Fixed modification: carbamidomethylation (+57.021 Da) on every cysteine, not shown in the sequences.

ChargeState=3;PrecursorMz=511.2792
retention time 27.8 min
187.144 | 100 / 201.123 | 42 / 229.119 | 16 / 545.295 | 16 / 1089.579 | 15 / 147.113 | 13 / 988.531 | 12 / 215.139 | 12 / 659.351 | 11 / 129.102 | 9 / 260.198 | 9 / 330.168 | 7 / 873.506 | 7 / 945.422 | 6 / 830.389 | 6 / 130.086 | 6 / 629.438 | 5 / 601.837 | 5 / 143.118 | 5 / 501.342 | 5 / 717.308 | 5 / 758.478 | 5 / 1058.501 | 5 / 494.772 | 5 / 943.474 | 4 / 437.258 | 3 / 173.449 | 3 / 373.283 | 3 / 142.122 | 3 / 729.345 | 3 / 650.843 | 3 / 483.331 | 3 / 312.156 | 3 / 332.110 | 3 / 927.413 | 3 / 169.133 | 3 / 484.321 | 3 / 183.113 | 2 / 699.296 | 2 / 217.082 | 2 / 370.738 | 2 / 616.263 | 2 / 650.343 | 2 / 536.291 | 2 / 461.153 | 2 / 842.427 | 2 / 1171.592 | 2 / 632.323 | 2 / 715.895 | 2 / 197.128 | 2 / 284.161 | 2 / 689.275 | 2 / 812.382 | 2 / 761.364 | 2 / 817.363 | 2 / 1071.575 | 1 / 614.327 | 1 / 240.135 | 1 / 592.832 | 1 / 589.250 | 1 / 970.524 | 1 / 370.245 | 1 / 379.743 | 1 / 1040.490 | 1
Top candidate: TLDLTDDEKQILK
Posterior probability: 99%
Mods: none
Mass error: +1.1 ppm
Intensity explained: 83%
Backbone bonds with an ion: 12 of 12
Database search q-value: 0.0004
Protein: Ribosome-binding ATPase YchF (ychF, D5RB30)
Protein positions: 180-192
Neutral mass: 1530.816 Da
Fragment annotation: {"147.113": "y1", "260.198": "y2", "373.283": "y3", "187.144": "y3++", "501.342": "y4", "629.438": "y5", "758.478": "y6", "379.743": "y6++", "873.506": "y7", "437.258": "y7++", "988.531": "y8", "494.772": "y8++", "1089.579": "y9", "545.295": "y9++", "601.837": "y10++", "659.351": "y11++", "715.895": "y12++", "215.139": "b2", "330.168": "b3", "129.102": "y1-H2O", "130.086": "y1-NH3", "483.331": "y4-H2O", "484.321": "y4-NH3", "370.738": "y6-H2O++", "970.524": "y8-H2O", "1071.575": "y9-H2O", "536.291": "y9-H2O++", "592.832": "y10-H2O++", "650.343": "y11-H2O++", "650.843": "y11-NH3++", "197.128": "b2-H2O", "312.156": "b3-H2O", "201.123": "int. LD-CO", "217.082": "int. TD", "229.119": "int. LD", "332.110": "int. TDD", "370.245": "int. KQI", "461.153": "int. TDDE"}

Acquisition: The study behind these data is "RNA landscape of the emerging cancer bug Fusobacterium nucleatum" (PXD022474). Sample origin: Fusobacterium nucleatum subsp. nucleatum ATCC 23726. Experimental condition: strain: ATCC 23726. Digestion of the proteins employed trypsin. How were the spectra acquired? On Orbitrap Fusion, using HCD.